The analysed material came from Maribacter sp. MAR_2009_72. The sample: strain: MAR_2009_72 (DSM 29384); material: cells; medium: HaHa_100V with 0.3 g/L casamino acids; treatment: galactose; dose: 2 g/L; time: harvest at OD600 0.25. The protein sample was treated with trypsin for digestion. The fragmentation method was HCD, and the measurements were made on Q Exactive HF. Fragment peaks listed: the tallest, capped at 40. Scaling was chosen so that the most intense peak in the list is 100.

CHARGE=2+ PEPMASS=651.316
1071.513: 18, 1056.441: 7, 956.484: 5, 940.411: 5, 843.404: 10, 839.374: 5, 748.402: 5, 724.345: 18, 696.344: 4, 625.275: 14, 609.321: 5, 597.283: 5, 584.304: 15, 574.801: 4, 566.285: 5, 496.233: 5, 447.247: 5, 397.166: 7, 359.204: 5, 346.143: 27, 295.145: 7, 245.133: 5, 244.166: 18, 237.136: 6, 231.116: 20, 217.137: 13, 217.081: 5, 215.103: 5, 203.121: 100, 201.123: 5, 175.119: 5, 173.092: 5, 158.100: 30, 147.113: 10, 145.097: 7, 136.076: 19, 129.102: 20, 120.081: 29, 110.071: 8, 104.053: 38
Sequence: MVDLMQHVN[Deamidated]TL (0.90)
Mods: deamidation on N9
Formula: C55H92N14O18S2
Theoretical neutral mass: 1300.6155 Da
Intensity explained: 55%
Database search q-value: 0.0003
Observed mass: 1300.617 Da
Order taken from the database: M1-V2, M5-Q6, V8-L11
Peak labels:
1071.513: 18 (y9), 1056.441: 7 (?), 956.484: 5 (y8), 940.411: 5 (?), 843.404: 10 (y7), 839.374: 5 (?), 748.402: 5 (?), 724.345: 18 (?), 696.344: 4 (?), 625.275: 14 (?), 609.321: 5 (?), 597.283: 5 (?), 584.304: 15 (y5), 574.801: 4 (?), 566.285: 5 (?), 496.233: 5 (int MQHV), 447.247: 5 (y4), 397.166: 7 (int MQH), 359.204: 5 (?), 346.143: 27 (b3), 295.145: 7 (?), 245.133: 5 (int LM), 244.166: 18 (?), 237.136: 6 (int HV), 231.116: 20 (b2), 217.137: 13 (int LM-CO), 217.081: 5 (int N[Deamidated]T), 215.103: 5 (int VD), 203.121: 100 (a2), 201.123: 5 (?), 175.119: 5 (?), 173.092: 5 (?), 158.100: 30 (?), 147.113: 10 (?), 145.097: 7 (?), 136.076: 19 (?), 129.102: 20 (?), 120.081: 29 (?), 110.071: 8 (immonium H), 104.053: 38 (immonium M)